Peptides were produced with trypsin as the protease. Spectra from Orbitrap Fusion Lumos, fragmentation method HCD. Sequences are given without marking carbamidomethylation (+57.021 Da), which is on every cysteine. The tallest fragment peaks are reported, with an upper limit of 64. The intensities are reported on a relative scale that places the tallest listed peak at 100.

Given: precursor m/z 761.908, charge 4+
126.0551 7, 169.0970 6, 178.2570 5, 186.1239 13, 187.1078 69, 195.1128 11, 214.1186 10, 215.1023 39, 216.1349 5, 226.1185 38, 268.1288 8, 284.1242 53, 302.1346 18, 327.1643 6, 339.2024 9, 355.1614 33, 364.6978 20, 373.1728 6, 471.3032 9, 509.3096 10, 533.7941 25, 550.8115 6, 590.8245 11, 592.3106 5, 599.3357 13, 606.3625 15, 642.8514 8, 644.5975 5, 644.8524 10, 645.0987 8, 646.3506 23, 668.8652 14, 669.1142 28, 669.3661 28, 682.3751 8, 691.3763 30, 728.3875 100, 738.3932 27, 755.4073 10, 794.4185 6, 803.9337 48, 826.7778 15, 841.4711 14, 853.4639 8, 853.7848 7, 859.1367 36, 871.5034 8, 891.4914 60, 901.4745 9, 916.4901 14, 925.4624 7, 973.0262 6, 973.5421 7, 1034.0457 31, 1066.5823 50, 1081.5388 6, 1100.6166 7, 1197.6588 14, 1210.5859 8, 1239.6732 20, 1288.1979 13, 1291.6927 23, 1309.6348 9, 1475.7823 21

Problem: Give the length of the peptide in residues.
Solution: It has 29 residues.

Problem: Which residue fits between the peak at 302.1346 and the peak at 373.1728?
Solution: Delta = 71.0382; match: alanine (A) (residue mass 71.0371).

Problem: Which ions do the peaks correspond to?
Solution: y6 = 728.39; a2 = 187.11; y25^3+ = 891.49; b3-18 = 284.12; y9 = 1066.58; b2 = 215.10; int. QP = 226.12; y24^3+ = 859.14; b4-18 = 355.16; y19^2+ = 1034.05; y13^2+ = 738.39; y9^2+ = 533.79; y11^2+ = 646.35; y11 = 1291.69; y13 = 1475.78; y23^2+ = 1239.67; y6^2+ = 364.70; b3 = 302.13; int. PPPVSK = 606.36; y23^3+ = 826.78; y7 = 841.47; y24^2+ = 1288.20; int. PP = 195.11; int. PPVSK = 509.31; int. PQI = 339.20; y4 = 471.30; y16^2+ = 901.47; int. AP = 169.10; b4 = 373.17; int. PTQ = 327.16; int. SK = 216.13; int. PPAPTQ = 592.31

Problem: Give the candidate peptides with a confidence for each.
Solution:
* DVSAPPPVSKPPAPTQPSPQPQIPCPARK	99%

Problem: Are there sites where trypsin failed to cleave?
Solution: 1; cleavage was missed after R28.

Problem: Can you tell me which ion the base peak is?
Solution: For m/z 728.3875, the assignment is y6: the last 6 residues (PCPARK), charge 1+.

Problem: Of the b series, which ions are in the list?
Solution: b2, b3 and b4.